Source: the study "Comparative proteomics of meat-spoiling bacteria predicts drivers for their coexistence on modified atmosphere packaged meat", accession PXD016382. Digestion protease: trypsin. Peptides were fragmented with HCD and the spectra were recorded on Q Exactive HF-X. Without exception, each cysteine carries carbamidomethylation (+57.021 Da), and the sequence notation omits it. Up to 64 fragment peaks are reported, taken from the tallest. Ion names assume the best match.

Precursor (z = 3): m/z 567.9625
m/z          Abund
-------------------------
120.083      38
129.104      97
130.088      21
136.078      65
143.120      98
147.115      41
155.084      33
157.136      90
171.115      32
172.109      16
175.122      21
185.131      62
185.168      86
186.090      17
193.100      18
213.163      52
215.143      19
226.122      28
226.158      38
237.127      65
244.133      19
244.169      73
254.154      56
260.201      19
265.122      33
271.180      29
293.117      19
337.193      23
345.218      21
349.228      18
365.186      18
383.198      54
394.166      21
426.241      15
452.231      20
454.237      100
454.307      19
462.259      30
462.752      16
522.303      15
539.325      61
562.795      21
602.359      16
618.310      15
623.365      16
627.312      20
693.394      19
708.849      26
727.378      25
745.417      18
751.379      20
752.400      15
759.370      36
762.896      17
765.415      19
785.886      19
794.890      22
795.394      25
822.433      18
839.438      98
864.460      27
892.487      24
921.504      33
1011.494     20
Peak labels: {"120.083": "imm. F", "129.104": "y1-H2O", "130.088": "y1-NH3", "136.078": "imm. Y", "147.115": "y1", "157.136": "a2", "185.131": "b2", "226.158": "y2-H2O", "244.169": "y2", "345.218": "y3", "394.166": "TYE internal", "562.795": "y9^2", "602.359": "y5", "618.310": "y10-H2O^2", "627.312": "y10^2", "708.849": "y11^2", "727.378": "y12-CH4SO^2", "759.370": "y12^2", "762.896": "y13-CH4SO^2", "785.886": "y13-H2O^2", "794.890": "y13^2", "795.394": "y13^2 M+1", "864.460": "y7", "1011.494": "y8"}
Call: IATYELM[Oxidation]FDKETPK
Match confidence: 99%
Close rivals: none
Theoretical neutral mass: 1700.8331 Da; Precursor mass error: +19.1 ppm; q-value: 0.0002; Taxon: Brochothrix thermosphacta; Measured neutral mass: 1700.866 Da